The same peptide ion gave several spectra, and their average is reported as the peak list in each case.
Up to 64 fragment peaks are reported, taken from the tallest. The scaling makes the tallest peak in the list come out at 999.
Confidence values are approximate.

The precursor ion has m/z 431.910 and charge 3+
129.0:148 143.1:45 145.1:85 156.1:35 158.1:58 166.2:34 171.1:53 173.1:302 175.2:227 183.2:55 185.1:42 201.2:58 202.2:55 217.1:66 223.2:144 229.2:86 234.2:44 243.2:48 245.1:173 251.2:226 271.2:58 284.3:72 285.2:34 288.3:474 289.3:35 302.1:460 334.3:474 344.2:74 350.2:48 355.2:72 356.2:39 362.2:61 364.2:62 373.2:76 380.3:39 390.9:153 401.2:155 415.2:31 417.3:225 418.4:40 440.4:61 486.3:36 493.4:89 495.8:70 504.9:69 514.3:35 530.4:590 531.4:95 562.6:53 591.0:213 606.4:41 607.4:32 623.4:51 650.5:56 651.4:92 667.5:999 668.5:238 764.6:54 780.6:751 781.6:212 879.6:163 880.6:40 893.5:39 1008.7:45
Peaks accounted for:
| m/z | ion |
|---|---|
| 175.2 | y1 +R |
| 288.3 | y2 +L |
| 417.3 | y3 +E |
| 530.4 | y4 +I |
| 667.5 | y5 +H |
| 334.3 | y5²⁺ |
| 223.2 | y5³⁺ |
| 780.6 | y6 +L |
| 390.9 | y6²⁺ |
| 879.6 | y7 +V |
| 440.4 | y7²⁺ |
| 1008.7 | y8 +E |
| 504.9 | y8²⁺ |
| 562.6 | y9²⁺ +D |
| 591.0 | y10²⁺ +G |
| 415.2 | b4 |
| 514.3 | b5 +V |
| 764.6 | b7 +LH |
| 271.2 | y2-NH3 |
| 143.1 | a2 |
| 418.4 | y3 isotope |
| 531.4 | y4 isotope |
| 668.5 | y5 isotope |
| 781.6 | y6 isotope |
| 880.6 | y7 isotope |
Best hit: IGDEVLHIELR
Assignment confidence: 99%
PTMs: none; Elemental formula: C57H96N16O18; Calculated mass: 1292.7089 Da; Explained intensity: 62%; Residues whose order the peaks leave open: none

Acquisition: Taxonomy: Zea mays. Spectra were acquired by HCD fragmentation. Expect fragment mass errors of up to 0.5 m/z.